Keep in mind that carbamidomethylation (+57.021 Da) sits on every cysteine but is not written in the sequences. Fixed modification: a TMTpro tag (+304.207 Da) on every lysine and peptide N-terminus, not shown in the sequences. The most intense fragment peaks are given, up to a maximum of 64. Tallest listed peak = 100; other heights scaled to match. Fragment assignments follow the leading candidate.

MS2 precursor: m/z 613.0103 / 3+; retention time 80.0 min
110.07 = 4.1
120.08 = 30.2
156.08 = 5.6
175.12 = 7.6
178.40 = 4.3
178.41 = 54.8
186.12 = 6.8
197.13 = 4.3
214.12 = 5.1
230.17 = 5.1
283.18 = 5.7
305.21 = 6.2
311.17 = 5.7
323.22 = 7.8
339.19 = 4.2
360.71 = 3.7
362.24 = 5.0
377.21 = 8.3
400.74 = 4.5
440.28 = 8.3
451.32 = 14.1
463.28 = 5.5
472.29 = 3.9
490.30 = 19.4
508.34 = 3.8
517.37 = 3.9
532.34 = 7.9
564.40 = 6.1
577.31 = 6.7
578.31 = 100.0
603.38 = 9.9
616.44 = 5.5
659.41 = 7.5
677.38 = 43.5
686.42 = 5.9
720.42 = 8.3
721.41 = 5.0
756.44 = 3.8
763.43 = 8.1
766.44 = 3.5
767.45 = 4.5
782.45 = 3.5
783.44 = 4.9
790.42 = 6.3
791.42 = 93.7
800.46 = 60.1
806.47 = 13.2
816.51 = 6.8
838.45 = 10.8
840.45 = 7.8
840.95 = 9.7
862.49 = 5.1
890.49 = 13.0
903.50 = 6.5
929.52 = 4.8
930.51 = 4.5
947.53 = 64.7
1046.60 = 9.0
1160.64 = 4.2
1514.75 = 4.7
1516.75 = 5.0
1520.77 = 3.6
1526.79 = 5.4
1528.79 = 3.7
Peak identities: [(120.08, "immonium F"), (175.12, "y1"), (186.12, "internal-VN-CO"), (197.13, "internal-T(-h2o)I"), (214.12, "internal-VN"), (305.21, "whole tag"), (311.17, "internal-NT(-h2o)I"), (362.24, "b1"), (377.21, "y3"), (400.74, "y7++"), (463.28, "b2"), (472.29, "y4-H2O"), (490.30, "y4"), (578.31, "b3"), (603.38, "y5"), (677.38, "b4"), (686.42, "y6"), (763.43, "a5"), (782.45, "y7-H2O"), (783.44, "y7-NH3"), (791.42, "b5"), (800.46, "y7"), (862.49, "a6"), (890.49, "b6"), (929.52, "y8-H2O"), (930.51, "y8-NH3"), (947.53, "y8"), (1046.60, "y9"), (1160.64, "y10")]
Leading candidate: GTDVNVFNT(-h2o)ILTTR
Estimated probability: 90%
Formula: C75[13C]7H134N20[15N]2O25; Precursor mass error: +1.3 ppm; Explained intensity: 67%; Bond coverage: 12 of 13; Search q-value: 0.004; Protein: Annexin A1 (ANXA1, P04083); Location: 215-228

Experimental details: The sample comes from Homo sapiens. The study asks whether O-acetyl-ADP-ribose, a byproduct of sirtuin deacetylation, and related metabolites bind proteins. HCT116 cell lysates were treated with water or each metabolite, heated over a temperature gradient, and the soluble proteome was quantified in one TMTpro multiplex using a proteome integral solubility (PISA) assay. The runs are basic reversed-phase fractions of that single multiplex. Conditions of this sample: strain: HCT116; material: cell lysate; extract: soluble fraction after 48-58 °C heat gradient; multiplexed treatments: water control, O-acetyl-ADP-ribose, ADP-ribose, nicotinamide, NAD, AMP (1 mM each). The proteins underwent trypsin digestion. The fragmentation method was HCD, and the measurements were made on Orbitrap Fusion Lumos.